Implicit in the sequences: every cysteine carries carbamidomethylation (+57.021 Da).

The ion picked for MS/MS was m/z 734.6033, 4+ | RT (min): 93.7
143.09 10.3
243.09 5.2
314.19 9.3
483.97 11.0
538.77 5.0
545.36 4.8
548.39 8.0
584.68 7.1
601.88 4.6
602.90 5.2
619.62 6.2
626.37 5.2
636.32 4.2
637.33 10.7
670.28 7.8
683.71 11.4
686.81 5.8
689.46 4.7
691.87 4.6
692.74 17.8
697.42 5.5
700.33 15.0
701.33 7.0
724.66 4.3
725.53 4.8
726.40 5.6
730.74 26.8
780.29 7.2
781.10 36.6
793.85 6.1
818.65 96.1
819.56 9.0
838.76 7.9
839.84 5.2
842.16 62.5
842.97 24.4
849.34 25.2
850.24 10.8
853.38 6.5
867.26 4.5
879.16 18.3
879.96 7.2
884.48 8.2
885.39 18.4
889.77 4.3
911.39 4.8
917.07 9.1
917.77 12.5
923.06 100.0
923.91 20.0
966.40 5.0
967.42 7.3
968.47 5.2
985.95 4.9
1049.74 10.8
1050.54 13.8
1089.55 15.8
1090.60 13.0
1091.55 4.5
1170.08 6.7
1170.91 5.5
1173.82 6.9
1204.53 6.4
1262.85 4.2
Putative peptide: GINQALGALPDKGDLMHDPAMDEELER 90%
Modified residues: none | Formula: C123H199N35O44S2 | Calculated mass: 2934.3852 Da | Intensity explained: 24% | Bonds covered: 7 of 26 | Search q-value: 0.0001 | Source protein: Centriolar satellite-associated tubulin polyglutamylase complex regulator 1 (CSTPP1, Q9H6J7) | Position in protein: 247-273 | Protein's organism: Homo sapiens | Precursor neutral mass: 2934.384 Da | Stretches of unproven order: G1-N3, Q4-L6, G7-A8, P10-D11, K12-H17, P19-R27
Assignments: a2 or b3++ = 143.09, y9++ = 545.36, y10++ = 602.90, a7 = 626.37, b7-H2O = 636.32, b7-NH3 = 637.33, a8 = 697.42, y18+++ = 700.33, b8 = 725.53, y23+++ or y14-H2O++ = 842.16, y24+++ = 884.48, y18++ = 1049.74, b11 = 1050.54, y9 = 1089.55, y9 iso1 = 1090.60, y21++ = 1170.08, y10 = 1204.53

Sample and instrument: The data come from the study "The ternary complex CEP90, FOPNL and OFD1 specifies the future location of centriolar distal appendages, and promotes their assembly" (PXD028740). The sample originates from Homo sapiens. Sample details: strain: HEK293 Flp-In T-REx; material: centrosome-nucleus complexes; extract: streptavidin pull-down (BioID). Digested with trypsin. Precursors were fragmented using CID; instrument: Orbitrap Fusion. Low-resolution MS/MS; allow 0.5 m/z on fragment masses.